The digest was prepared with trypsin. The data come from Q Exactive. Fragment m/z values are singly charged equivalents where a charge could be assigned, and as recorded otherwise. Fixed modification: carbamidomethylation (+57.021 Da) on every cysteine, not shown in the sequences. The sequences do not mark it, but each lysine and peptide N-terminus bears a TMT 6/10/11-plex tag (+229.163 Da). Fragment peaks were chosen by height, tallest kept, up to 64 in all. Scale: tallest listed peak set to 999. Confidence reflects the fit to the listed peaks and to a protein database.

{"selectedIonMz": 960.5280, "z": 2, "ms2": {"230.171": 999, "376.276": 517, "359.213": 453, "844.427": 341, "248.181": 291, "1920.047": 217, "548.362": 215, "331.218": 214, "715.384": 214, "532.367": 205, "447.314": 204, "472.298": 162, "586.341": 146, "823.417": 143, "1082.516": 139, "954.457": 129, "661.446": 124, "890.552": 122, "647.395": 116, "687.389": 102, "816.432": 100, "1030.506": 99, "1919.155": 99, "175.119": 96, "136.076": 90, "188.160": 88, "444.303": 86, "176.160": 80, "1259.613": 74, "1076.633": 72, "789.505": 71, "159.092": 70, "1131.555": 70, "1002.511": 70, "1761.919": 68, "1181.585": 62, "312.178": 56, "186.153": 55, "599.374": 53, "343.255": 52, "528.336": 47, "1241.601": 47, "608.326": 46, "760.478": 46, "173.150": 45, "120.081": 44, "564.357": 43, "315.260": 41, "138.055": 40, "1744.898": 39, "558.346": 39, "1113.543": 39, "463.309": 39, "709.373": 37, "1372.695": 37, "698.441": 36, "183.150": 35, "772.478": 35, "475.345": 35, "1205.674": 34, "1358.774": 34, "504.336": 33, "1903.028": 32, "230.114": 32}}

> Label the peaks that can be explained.
376.276: y_1 +K
447.314: y_2 +A
548.362: y_3 +T
661.446: y_4 +I
789.505: y_5 +Q
890.552: y_6 +T
1076.633: y_7 +W
1205.674: y_8 +E
359.213: b_1 +E
472.298: b_2 +I
586.341: b_3 +N
715.384: b_4 +E
844.427: b_5 +E
1030.506: b_6 +W
1131.555: b_7 +T
1259.613: b_8 +Q
1372.695: b_9 +I
772.478: y_5-NH3
1113.543: b_7-H2O
1241.601: b_8-H2O
331.218: a_1
444.303: a_2
558.346: a_3
687.389: a_4
816.432: a_5
1002.511: a_6
1920.047: parent
230.114: internal TQ
159.092: imm. W
230.171: tag ion

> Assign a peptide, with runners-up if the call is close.
EINEEWTQITAK [0.99]

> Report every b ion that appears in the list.
b1, b2, b3, b4, b5, b6, b7, b8 and b9.

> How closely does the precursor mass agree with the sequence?
With a calculated m/z of 960.5276, the error comes to +0.4 ppm.

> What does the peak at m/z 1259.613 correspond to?
That peak, m/z 1259.613, is b_8: the first 8 residues (EINEEWTQ), charge 1+.